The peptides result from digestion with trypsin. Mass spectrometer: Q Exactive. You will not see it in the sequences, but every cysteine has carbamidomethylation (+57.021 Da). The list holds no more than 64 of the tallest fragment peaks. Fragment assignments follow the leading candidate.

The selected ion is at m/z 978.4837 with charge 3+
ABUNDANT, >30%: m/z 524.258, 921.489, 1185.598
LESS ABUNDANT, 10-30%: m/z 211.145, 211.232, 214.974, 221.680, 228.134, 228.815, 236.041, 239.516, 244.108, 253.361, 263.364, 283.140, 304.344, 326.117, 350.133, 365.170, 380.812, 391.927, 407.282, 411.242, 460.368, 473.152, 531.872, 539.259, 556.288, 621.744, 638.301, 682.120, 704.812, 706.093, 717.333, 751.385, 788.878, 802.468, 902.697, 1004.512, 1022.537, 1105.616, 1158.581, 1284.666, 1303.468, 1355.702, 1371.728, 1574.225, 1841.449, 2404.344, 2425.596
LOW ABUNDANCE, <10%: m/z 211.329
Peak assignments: 524.258: y4 | 638.301: y5 | 751.385: y6 | 921.489: y8 | 1022.537: y9 | 1185.598: y10 | 1284.666: y11 | 1355.702: y12 | 244.108: b2 | 556.288: b5 | 539.259: b5-NH3 | 228.134: internal-VQ | 283.140: internal-PAN
Possible sequences:
* WGVNVQAYSGSPANFAVYTGLLNPHDR (confidence 90%)
Calculated monoisotopic mass: 2932.4256 Da
Intensity explained: 46%
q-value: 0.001